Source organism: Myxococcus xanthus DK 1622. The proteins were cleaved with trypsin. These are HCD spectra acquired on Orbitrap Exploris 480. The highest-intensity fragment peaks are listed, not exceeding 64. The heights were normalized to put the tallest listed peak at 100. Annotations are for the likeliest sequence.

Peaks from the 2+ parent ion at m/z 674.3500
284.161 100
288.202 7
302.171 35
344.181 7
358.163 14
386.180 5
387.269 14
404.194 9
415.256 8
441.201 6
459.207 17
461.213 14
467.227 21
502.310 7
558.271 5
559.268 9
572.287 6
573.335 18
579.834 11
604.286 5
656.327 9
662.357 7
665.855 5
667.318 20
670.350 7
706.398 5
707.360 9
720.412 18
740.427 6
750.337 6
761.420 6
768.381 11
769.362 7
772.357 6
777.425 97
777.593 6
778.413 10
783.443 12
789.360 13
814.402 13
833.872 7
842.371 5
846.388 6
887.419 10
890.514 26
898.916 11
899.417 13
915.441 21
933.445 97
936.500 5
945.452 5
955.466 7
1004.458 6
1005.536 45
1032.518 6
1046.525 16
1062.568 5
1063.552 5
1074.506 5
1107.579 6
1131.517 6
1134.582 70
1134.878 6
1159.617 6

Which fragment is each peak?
{"y3": 404.194, "y4": 461.213, "y6": 707.360, "y8": 933.445, "y8²⁺": 467.227, "y9": 1046.525, "y10": 1159.617, "b3": 302.171, "b4": 415.256, "y3-H2O": 386.180, "y8-H2O": 915.441, "b3-H2O": 284.161, "b10-H2O": 1063.552, "internal PEFVGH": 667.318}

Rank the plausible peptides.
STILPEFVGHTF (0.99)